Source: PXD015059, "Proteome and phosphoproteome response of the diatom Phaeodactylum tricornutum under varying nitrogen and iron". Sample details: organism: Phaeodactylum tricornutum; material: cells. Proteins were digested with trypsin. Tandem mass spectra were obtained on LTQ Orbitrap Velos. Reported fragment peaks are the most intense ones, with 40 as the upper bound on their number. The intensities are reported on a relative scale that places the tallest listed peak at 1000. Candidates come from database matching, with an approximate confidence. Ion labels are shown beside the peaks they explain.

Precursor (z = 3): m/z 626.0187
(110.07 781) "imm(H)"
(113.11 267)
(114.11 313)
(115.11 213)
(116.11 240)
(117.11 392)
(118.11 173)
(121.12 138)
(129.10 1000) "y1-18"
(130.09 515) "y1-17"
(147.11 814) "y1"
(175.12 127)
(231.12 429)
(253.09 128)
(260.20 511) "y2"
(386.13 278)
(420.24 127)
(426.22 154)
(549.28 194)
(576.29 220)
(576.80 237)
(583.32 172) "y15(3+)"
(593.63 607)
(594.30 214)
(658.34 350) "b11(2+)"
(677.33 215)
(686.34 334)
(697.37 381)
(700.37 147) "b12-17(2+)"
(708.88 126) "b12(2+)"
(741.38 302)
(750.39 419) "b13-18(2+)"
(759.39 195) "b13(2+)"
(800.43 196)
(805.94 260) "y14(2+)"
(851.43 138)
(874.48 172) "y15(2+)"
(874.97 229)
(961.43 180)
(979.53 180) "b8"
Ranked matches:
1. KHTLRVEDHAQTTVIK (high, 99%)
Modified residues: none | Theoretical neutral mass: 1875.0326 Da | Precursor error: +0.9 ppm | Precursor neutral mass: 1875.034 Da | Order not fixed by the main ion series: T3-D8, H9-Q11